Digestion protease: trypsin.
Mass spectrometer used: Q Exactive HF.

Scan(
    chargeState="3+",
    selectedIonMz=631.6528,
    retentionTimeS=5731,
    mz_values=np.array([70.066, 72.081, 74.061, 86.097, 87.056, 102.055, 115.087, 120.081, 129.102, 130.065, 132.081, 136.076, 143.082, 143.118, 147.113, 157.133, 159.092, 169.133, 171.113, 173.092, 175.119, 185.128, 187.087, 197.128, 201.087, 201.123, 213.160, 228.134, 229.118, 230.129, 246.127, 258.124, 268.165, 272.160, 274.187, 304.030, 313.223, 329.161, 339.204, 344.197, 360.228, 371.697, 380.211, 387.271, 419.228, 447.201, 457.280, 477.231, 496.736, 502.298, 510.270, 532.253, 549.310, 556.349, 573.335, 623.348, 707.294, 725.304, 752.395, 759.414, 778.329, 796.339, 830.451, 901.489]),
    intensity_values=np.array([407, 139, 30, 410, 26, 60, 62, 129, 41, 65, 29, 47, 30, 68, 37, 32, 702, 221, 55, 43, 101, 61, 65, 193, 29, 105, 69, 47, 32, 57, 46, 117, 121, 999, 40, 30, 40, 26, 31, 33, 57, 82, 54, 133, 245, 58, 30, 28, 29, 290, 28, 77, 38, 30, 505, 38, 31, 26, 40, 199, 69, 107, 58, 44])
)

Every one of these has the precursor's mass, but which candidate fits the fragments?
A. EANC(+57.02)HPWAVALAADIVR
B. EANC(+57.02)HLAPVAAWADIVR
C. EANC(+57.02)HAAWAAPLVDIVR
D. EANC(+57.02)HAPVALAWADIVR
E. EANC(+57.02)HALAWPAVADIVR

B, EANC(+57.02)HLAPVAAWADIVR. b and y ions that find a matching peak: 6 for A, 16 for B, 5 for C, 10 for D and 8 for E.

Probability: 99%
Fragment assignments:
mz,ion
175.119,y1+
274.187,y2+
387.271,y3+
502.298,y4+
573.335,y5+
759.414,y6+
380.211,y6++
830.451,y7+
901.489,y8+
549.310,y10++
201.087,b2+
725.304,b6+
796.339,b7+
447.201,b8++
496.736,b9++
532.253,b10++
371.697,y6-NH3++
707.294,b6-H2O+
778.329,b7-H2O+
102.055,a1+
173.092,a2+
115.087,int AA-CO
143.082,int AA
143.118,int VA-CO
157.133,int LA-CO
169.133,int PV-CO
171.113,int VA
185.128,int LA
197.128,int PV
201.123,int DI-CO
213.160,int IV
229.118,int DI
230.129,int AW-CO
258.124,int AW
268.165,int APV
329.161,int AAW
339.204,int APVA
70.066,imm P
72.081,imm V
86.097,imm L/I
87.056,imm N
159.092,imm W